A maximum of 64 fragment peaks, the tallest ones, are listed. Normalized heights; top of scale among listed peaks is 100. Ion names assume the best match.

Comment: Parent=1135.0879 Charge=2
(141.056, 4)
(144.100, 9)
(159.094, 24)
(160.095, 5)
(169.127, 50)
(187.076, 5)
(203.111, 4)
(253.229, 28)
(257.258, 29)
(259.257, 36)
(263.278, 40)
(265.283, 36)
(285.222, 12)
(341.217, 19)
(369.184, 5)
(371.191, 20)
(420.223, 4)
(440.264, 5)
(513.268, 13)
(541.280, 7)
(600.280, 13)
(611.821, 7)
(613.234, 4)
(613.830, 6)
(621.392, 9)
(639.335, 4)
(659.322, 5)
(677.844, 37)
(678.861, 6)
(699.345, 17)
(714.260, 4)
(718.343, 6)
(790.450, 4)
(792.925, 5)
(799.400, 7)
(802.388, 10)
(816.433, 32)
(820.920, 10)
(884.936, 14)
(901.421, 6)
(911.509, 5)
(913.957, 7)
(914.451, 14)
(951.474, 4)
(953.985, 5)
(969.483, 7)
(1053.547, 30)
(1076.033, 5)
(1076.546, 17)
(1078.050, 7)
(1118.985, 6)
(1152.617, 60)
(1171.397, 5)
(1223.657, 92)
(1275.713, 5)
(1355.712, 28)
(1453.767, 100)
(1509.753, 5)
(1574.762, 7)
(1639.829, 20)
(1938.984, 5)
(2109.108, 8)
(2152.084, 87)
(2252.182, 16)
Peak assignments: 816.433 [y7], 1053.547 [b7], 1152.617 [b8], 1223.657 [b9], 1453.767 [b11], 1639.829 [b12], 1938.984 [b15], 799.400 [y7-NH3], 159.094 [W immonium]
Best hit: [+304.2071]-YMNSGPVVAMVWEGLNVV
Reliability: 0.85
Modified residues: a TMTpro tag on the N-terminus; Elemental formula: C97[13C]7H162N22[15N]2O28S2; Precursor error: +0.2 ppm; Intensity explained: 33%; Cleavages seen: 6 of 17; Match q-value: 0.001; Stretches of unproven order: Y1-V7, M10-V11, E13-L15, N16-V18

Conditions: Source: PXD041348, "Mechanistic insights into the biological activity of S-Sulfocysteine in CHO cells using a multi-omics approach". This one is from Cricetulus griseus. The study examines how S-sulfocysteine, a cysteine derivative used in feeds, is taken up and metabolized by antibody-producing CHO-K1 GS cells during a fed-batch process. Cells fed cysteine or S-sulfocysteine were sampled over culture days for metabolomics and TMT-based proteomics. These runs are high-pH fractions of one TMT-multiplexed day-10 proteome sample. Experimental condition: run type: fraction series; strain: CHO-K1 GS; material: cells; extract: tryptic peptides, high pH reversed-phase fraction; fraction: fraction 4. Peptides were produced with trypsin as the protease. MS/MS acquired on timsTOF Pro.